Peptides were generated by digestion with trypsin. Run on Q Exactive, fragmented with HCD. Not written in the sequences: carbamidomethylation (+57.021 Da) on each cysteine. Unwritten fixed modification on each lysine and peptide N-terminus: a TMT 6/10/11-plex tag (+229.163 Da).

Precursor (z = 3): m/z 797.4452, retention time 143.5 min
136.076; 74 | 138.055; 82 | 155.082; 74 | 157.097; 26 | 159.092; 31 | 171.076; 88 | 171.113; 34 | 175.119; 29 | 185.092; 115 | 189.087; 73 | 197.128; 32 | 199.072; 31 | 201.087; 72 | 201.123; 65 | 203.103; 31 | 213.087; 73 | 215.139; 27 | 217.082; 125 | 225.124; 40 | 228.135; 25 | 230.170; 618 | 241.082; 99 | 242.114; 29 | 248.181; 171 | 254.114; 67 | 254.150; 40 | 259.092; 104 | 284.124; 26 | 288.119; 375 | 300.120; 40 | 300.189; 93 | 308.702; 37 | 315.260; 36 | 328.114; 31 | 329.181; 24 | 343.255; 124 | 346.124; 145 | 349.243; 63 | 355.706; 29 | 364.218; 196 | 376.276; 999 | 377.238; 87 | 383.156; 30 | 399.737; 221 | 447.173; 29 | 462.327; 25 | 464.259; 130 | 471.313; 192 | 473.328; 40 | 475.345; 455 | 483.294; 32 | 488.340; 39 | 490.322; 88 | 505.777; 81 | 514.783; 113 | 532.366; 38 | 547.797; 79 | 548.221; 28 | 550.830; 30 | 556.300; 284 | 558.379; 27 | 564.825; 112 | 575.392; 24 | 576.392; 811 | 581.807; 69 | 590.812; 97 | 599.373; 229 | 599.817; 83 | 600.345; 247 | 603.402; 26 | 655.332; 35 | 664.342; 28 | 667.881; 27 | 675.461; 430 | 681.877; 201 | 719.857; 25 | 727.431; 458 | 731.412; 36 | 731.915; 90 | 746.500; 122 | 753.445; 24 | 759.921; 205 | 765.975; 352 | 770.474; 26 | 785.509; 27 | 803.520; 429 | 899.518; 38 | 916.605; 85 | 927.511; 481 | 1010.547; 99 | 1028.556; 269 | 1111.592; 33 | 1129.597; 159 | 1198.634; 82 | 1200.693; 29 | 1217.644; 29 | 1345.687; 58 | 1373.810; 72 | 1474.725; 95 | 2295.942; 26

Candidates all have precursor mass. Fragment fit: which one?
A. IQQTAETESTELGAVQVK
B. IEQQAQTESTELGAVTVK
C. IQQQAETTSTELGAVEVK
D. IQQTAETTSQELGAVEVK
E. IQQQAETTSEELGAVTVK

Answer E: IQQQAETTSEELGAVTVK.

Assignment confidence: very strong
Assignments:
mz,ion
171.076,internal TS-H2O
171.113,internal LG
185.092,internal TT-H2O
189.087,internal TS
199.072,internal SE-H2O
201.087,internal AE
201.123,internal VT
203.103,internal TT
217.082,internal SE
228.135,internal GAV
230.170,intact tag
241.082,internal EE-H2O
259.092,internal EE
315.260,a_1
328.114,internal SEE-H2O
329.181,internal GAVT
343.255,b_1
346.124,internal SEE
376.276,y_1
447.173,internal TSEE
471.313,b_2
475.345,y_2
558.379,y_3-H2O
576.392,y_3
599.373,b_3
675.461,y_4
727.431,b_4
746.500,y_5
785.509,y_6-H2O
803.520,y_6
899.518,a_6
916.605,y_7
927.511,b_6
1010.547,b_7-H2O
1028.556,b_7
1111.592,b_8-H2O
1129.597,b_8
1198.634,b_9-H2O
1345.687,b_10
1474.725,b_11